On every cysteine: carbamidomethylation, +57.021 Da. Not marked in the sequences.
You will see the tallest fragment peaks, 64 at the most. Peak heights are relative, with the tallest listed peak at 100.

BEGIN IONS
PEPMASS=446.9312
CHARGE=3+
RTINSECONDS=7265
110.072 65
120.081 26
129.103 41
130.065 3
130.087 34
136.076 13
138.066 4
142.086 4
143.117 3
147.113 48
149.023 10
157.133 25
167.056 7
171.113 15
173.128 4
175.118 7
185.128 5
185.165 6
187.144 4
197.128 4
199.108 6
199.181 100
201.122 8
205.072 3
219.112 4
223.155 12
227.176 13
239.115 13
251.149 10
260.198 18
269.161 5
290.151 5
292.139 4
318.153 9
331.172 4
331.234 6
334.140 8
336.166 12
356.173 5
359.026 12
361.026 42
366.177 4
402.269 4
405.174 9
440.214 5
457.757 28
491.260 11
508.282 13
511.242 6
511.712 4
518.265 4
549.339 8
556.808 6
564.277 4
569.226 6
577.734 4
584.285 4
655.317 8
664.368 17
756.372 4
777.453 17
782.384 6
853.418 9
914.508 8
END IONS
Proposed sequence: IIPTHIDFAALK - 0.99
Modified residues: none; Monoisotopic mass: 1337.7707 Da; Error: +0.8 ppm; Explained intensity: 73%; Cleavages seen: 10 of 11; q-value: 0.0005; Protein's organism: Caenorhabditis elegans
Marked peaks: H immonium = 110.07; F immonium = 120.08; y1-H2O = 129.10; y1-NH3 = 130.09; y1 = 147.11; internal AL-CO = 157.13; internal PT-CO = 171.11; internal AL = 185.13; internal PT = 199.11; a2 = 199.18; internal FA = 219.11; internal HI-CO = 223.16; b2 = 227.18; internal TH = 239.12; internal HI = 251.15; y2 = 260.20; internal FAA = 290.15; internal PTH-H2O = 318.15; y3 = 331.23; internal DFA = 334.14; internal PTH = 336.17; internal HID = 366.18; y4 = 402.27; internal DFAA = 405.17; y8++ = 457.76; y9++ = 508.28; y5 = 549.34; y10++ = 556.81; internal PTHID = 564.28; y6 = 664.37; y7 = 777.45; y8 = 914.51

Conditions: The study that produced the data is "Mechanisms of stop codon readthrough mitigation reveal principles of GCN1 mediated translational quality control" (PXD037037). The study covers Caenorhabditis elegans and Homo sapiens. The protease here was trypsin. The measurements used Q Exactive HF as the mass spectrometer and HCD for fragmentation.